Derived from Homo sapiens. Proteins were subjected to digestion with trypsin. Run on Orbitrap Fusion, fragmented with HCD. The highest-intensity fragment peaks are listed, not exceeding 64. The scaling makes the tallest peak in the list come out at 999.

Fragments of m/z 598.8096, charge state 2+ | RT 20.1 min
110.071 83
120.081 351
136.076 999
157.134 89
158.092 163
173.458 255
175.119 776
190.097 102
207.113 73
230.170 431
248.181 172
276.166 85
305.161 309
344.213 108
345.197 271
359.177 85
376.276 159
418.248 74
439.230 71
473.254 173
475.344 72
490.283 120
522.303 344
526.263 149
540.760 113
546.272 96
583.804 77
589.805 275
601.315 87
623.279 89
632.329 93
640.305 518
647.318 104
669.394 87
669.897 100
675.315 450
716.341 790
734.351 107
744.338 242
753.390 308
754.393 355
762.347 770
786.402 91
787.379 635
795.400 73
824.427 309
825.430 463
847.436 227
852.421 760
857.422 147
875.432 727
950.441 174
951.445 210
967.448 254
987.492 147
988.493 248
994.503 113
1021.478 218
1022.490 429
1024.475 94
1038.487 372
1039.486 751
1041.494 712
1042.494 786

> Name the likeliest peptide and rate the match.
[TMT6plex]-N[Deamidated]GGSESLFR (confidence 99%)

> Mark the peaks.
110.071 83 ?
120.081 351 F immonium
136.076 999 ?
157.134 89 ?
158.092 163 y1-NH3
173.458 255 ?
175.119 776 y1
190.097 102 ?
207.113 73 ?
230.170 431 tag ion
248.181 172 ?
276.166 85 ?
305.161 309 y2-NH3
344.213 108 ?
345.197 271 b1
359.177 85 ?
376.276 159 ?
418.248 74 y3-NH3
439.230 71 ?
473.254 173 ?
475.344 72 ?
490.283 120 ?
522.303 344 y4
526.263 149 ?
540.760 113 ?
546.272 96 b4
583.804 77 ?
589.805 275 p-H2O++
601.315 87 ?
623.279 89 ?
632.329 93 ?
640.305 518 ?
647.318 104 a5
669.394 87 ?
669.897 100 ?
675.315 450 b5
716.341 790 ?
734.351 107 a6
744.338 242 b6-H2O
753.390 308 ?
754.393 355 ?
762.347 770 b6
786.402 91 ?
787.379 635 ?
795.400 73 y7
824.427 309 ?
825.430 463 ?
847.436 227 a7
852.421 760 y8
857.422 147 b7-H2O
875.432 727 b7
950.441 174 ?
951.445 210 ?
967.448 254 ?
987.492 147 ?
988.493 248 ?
994.503 113 ?
1021.478 218 ?
1022.490 429 ?
1024.475 94 ?
1038.487 372 ?
1039.486 751 ?
1041.494 712 ?
1042.494 786 ?

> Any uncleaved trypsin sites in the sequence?
The peptide contains none.

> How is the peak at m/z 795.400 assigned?
m/z 795.400 corresponds to y7, i.e. the last 7 residues (GSESLFR), charge 1+.

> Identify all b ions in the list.
b1, b4, b5, b6 and b7.